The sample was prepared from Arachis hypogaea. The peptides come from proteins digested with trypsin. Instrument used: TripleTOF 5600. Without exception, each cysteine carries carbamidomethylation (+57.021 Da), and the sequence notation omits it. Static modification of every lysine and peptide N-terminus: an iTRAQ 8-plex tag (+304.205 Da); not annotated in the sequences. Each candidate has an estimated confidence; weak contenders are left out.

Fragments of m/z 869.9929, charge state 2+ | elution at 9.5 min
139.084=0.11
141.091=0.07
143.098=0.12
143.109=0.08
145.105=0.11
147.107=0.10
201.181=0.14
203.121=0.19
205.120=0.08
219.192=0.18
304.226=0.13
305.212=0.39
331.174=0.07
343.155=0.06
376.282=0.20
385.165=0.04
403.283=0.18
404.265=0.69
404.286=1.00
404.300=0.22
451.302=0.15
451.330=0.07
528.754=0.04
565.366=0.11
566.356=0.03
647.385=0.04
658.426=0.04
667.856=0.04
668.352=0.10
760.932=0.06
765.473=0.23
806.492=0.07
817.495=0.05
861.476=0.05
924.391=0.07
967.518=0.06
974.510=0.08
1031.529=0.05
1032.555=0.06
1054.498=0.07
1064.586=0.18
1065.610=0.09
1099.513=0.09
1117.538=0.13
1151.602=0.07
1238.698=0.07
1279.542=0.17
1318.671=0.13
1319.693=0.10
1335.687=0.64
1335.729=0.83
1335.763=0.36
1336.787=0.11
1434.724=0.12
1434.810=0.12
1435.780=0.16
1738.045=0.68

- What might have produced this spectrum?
  VPSSPSDSLNK 0.99

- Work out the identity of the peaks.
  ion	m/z
y2+ +NK	565.366
y4+ +SL	765.473
y6+ +SD	967.518
y7+ +P	1064.586
y8+ +S	1151.602
y10+ +PS	1335.687
y10++	668.352
b1+ +V	404.286
b7+	974.510
y10-NH3+	1318.671
a1+	376.282
prec-NH3++	861.476
intact tag	305.212

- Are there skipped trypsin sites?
  There are none.

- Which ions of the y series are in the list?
  y2, y4, y6, y7, y8 and y10.